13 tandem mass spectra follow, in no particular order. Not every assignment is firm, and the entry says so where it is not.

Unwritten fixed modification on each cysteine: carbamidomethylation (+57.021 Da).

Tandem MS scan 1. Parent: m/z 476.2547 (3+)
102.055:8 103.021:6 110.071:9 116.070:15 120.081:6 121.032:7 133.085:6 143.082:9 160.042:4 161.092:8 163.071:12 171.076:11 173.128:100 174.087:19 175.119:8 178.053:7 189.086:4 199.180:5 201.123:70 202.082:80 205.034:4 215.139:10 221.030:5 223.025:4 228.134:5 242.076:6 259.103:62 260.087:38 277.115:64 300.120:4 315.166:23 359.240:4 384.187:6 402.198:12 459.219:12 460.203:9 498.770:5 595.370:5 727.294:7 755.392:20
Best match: STEIAGICHVLAR (fairly confident, 90%)
Ion assignments:
755.392,y6
171.076,b2-H2O
110.071,imm(H)
161.092,a2
175.119,y1
102.055,imm(E)
595.370,y5
498.770,y9^2+
359.240,y3
189.086,b2
300.120,b3-H2O

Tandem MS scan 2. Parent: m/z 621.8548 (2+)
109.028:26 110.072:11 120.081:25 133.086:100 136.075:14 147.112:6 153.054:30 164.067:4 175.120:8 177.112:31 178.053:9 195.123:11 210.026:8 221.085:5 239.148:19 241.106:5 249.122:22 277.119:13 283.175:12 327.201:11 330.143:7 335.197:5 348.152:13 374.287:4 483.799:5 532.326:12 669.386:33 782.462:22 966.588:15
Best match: EFALLHLLMR (confident, 99%)
Ion assignments:
669.386,y5
120.081,imm(F)
782.462,y6
249.122,a2
966.588,y8
348.152,b3
277.119,b2
532.326,y4
110.072,imm(H)
175.120,y1
330.143,b3-H2O
335.197,y5^2+
483.799,y8^2+

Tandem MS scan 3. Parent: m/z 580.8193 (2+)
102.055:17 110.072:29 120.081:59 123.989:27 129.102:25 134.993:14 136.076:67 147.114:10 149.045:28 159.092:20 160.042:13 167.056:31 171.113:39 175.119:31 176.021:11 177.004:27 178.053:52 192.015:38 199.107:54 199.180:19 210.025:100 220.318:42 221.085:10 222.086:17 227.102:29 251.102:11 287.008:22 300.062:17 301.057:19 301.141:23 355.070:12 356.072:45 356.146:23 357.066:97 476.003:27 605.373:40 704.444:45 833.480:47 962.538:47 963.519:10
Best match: TPEEVFAVLR (confident, 99%)
Ion assignments:
120.081,imm(F)
199.107,b2
962.538,y8
833.480,y7
704.444,y6
605.373,y5
171.113,a2
175.119,y1
356.146,int PEE
102.055,imm(E)

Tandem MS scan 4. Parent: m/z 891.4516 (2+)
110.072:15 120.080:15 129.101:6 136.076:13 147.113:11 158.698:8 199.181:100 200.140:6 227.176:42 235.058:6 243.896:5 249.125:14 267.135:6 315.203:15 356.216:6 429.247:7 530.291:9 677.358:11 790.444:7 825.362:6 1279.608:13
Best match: LIEFGDTDTLFTNPAK (confident, 99%)
Ion assignments:
199.181,a2
227.176,b2
315.203,y3
120.080,imm(F)
249.125,int FT
1279.608,y12
147.113,y1
677.358,y6
530.291,y5
429.247,y4
790.444,y7
129.101,y1-H2O
200.140,y2-H2O
356.216,b3

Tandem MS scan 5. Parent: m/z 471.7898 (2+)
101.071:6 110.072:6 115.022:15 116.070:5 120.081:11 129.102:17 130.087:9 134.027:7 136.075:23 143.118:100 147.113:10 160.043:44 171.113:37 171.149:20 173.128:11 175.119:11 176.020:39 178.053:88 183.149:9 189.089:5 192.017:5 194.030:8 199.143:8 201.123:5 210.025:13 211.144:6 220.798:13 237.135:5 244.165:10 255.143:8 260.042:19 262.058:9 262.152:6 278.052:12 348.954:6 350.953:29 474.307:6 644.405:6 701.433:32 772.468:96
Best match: AVAGGLLVSR (confident, 99%)
Ion assignments:
143.118,a2
772.468,y8
171.113,b2
701.433,y7
175.119,y1
474.307,y4
644.405,y6
262.152,y2

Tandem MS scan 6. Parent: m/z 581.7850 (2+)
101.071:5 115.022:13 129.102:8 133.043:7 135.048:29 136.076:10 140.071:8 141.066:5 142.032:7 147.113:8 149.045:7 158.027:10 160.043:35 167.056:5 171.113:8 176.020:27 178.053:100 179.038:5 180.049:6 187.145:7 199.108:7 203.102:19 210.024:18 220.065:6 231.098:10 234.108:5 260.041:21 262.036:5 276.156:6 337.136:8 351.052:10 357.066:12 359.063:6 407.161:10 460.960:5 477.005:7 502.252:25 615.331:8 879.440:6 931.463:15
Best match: ADPTYIPEEK (fairly confident, 90%)
Ion assignments:
502.252,y4
136.076,imm(Y)
615.331,y5
147.113,y1
129.102,y1-H2O
879.440,y7
276.156,y2

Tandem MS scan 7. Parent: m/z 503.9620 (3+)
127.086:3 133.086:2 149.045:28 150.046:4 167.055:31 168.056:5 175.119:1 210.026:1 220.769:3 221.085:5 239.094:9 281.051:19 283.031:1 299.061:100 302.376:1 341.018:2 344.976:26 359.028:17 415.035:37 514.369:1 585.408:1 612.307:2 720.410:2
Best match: SRPAAELEAALILR (fairly confident, 90%)
Ion assignments:
612.307,b6
514.369,y4
175.119,y1
585.408,y5

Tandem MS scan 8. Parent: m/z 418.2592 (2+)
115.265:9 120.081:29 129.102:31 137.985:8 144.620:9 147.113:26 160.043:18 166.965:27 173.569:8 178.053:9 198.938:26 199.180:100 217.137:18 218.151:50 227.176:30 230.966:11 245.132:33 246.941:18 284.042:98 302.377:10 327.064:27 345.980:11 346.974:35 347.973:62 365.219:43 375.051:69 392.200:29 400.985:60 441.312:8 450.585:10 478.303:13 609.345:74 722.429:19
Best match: LLMLFAK (confident, 99%)
Ion assignments:
199.180,a2
609.345,y5
218.151,y2
365.219,y3
129.102,y1-H2O
227.176,b2
120.081,imm(F)
392.200,int MLF
147.113,y1
722.429,y6
478.303,y4

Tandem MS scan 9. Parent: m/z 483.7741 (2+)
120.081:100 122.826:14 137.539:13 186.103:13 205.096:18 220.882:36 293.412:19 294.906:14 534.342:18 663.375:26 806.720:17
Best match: FGVEVLFR (fairly confident, 90%)
Ion assignments:
120.081,imm(F)
663.375,y5
534.342,y4
205.096,b2

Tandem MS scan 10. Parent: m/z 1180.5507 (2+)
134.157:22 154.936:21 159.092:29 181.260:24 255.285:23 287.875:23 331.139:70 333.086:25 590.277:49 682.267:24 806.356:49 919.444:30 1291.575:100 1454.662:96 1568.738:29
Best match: WGSLYDALYGTDVISEEGGAEK (fairly confident, 90%)
Ion assignments:
1291.575,y13
1454.662,y14
331.139,b3
806.356,y8
590.277,y6
919.444,y9
159.092,imm(W)

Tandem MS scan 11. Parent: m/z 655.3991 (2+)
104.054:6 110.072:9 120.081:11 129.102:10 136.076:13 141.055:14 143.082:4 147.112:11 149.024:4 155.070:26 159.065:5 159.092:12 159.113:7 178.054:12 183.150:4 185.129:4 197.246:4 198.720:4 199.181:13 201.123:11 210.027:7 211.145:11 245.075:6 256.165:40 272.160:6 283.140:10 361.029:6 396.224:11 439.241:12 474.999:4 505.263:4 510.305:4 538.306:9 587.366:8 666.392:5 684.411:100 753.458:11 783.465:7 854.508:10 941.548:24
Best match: AAIISAVPPLMVK (confident, 99%)
Ion assignments:
684.411,y6
256.165,b3
941.548,y9
201.123,int IS
147.112,y1
211.145,int PL
129.102,y1-H2O
854.508,y8
538.306,int PPLMV
587.366,y5
783.465,y7
104.054,imm(M)
272.160,int ISA
183.150,int PL-CO
185.129,int AI
143.082,b2

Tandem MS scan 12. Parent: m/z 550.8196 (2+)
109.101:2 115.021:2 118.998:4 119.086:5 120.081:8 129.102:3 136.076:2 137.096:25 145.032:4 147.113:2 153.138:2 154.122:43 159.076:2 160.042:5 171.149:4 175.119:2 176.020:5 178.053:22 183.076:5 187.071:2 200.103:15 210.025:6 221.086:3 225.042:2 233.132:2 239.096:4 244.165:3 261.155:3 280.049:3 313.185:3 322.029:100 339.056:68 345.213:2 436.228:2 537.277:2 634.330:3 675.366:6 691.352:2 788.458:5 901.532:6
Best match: AQLLTEALGGK (fairly confident, 90%)
Ion assignments:
200.103,b2
675.366,y7
901.532,y9
183.076,b2-NH3
788.458,y8
129.102,y1-H2O
261.155,y3
313.185,b3
147.113,y1

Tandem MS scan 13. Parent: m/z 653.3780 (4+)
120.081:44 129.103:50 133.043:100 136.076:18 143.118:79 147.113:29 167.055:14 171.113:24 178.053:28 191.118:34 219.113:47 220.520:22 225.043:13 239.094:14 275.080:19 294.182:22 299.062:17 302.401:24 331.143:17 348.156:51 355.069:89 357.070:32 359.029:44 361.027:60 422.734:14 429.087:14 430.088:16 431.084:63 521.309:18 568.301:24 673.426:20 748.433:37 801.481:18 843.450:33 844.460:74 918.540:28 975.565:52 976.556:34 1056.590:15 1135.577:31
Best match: KFIGDKPDVIVGIATPSAQALVAATK (tentative, 60%)
Ion assignments:
129.103,y1-H2O
120.081,imm(F)
147.113,y1
673.426,y7
801.481,y8
1056.590,y11

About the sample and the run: Digestion: trypsin. What were the spectra measured on? Orbitrap Fusion. Charge deconvolution was applied to those fragments whose charge was readable.